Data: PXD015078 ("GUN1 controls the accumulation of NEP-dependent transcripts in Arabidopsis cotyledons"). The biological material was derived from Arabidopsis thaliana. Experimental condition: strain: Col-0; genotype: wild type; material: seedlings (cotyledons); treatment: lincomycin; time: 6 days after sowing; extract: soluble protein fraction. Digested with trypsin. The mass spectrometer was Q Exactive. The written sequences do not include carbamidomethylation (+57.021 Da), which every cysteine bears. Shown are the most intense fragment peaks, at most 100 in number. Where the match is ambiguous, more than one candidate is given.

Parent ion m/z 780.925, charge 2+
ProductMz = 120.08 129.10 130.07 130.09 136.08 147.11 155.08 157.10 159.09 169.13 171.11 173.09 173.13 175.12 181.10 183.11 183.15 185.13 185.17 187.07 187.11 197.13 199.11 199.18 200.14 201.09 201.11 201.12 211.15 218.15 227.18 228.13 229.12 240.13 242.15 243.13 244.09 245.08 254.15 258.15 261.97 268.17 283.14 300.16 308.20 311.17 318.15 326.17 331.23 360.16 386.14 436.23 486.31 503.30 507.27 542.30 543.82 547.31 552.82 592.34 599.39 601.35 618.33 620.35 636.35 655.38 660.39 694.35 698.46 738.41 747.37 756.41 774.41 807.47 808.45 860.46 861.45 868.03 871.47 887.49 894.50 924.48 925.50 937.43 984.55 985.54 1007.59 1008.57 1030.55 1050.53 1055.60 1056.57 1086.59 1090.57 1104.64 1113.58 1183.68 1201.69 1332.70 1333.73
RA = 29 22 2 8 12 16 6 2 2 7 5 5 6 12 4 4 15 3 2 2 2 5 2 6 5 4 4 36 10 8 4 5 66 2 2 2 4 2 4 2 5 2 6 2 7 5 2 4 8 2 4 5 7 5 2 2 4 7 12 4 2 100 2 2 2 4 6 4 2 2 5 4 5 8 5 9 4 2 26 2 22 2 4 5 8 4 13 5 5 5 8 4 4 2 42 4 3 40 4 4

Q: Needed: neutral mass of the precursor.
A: The expression (m/z − 1.00728) × 2 evaluates to 1559.835 Da.

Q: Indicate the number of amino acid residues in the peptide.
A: 14 residues long.

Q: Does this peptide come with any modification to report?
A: No, none to report.

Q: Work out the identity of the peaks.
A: 147.11 y_1 +K; 218.15 y_2 +A; 331.23 y_3 +L; 547.31 y_5 +TD; 660.39 y_6 +L; 807.47 y_7 +F; 894.50 y_8 +S; 1007.59 y_9 +L; 1104.64 y_10 +P; 552.82 y_10^2; 1201.69 y_11 +P; 601.35 y_11^2; 229.12 b_2 +VE; 360.16 b_3 +M; 129.10 y_1-H2O; 130.09 y_1-NH3; 200.14 y_2-H2O; 543.82 y_10-H2O^2; 1183.68 y_11-H2O; 592.34 y_11-H2O^2; 201.12 a_2; 183.15 int. PL-CO; 185.13 int. LA; 211.15 int. PL; 300.16 int. DLA; 308.20 int. PPL; 120.08 Imm-F

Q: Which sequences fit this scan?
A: VEMPPLSFLTDLAK (confidence 0.99)

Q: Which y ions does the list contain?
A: y1, y2, y3, y5, y6, y7, y8, y9, y10 and y11.

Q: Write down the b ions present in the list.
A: b2 and b3.

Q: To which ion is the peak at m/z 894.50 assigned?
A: The peak at m/z 894.50 is assigned to y_8, which represents the last 8 residues (SFLTDLAK), charge 1+.

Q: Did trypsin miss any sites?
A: No, none.